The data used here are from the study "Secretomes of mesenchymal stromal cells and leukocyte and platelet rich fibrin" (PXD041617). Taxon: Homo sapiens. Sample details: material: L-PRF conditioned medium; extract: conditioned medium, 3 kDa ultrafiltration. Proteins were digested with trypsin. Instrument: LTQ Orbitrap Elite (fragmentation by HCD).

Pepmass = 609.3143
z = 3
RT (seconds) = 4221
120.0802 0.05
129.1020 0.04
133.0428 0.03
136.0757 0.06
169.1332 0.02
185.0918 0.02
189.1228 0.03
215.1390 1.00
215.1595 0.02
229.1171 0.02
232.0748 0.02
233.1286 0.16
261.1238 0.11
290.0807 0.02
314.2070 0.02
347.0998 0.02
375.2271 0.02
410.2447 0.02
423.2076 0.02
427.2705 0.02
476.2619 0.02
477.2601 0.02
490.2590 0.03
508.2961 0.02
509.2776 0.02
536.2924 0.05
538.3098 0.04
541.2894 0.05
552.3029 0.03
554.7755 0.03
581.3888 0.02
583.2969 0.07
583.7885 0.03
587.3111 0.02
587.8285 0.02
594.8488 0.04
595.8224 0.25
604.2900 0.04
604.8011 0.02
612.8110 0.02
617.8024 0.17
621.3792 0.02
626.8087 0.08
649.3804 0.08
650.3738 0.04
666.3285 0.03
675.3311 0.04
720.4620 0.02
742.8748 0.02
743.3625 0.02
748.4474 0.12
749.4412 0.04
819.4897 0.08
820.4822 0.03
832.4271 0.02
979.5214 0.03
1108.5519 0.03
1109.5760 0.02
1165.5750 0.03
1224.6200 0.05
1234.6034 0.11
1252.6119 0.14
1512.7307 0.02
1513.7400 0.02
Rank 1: ERHIIVAC(cam)EGSPYVPV
Confidence: 99%
Competing matches: none in contention
PTMs: carbamidomethylation on C8
Elemental formula: C81H128N22O24S
Error: +1.0 ppm
Matched intensity: 72%
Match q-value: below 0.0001
Species: Homo sapiens
Specificity: one end was not made by the enzyme
Order taken from the database: E1-H3, P15-V16
Peaks accounted for: 215.14 y2, 617.80 b11-H2O²⁺, 233.13 int. PY-CO, 1252.61 b11, 748.45 b6, 1234.60 b11-H2O, 261.12 int. PY, 649.38 b5, 819.49 b7, 626.81 b11²⁺, 583.30 b10²⁺, 136.08 imm(Y), 536.29 b4, 1224.62 a11, 675.33 b12²⁺, 1165.58 b10, 666.33 b12-H2O²⁺, 1108.55 b9, 554.78 b9²⁺, 490.26 b8²⁺, 979.52 b8, 133.04 imm(C(cam)), 347.10 int. C(cam)EG, 185.09 int. SP, 1513.74 b13 M+1, 314.21 y3, 621.38 a5, 423.21 b3, 232.07 int. AC(cam), 290.08 int. C(cam)E, 508.30 a4, 410.24 b7²⁺, 1512.73 b13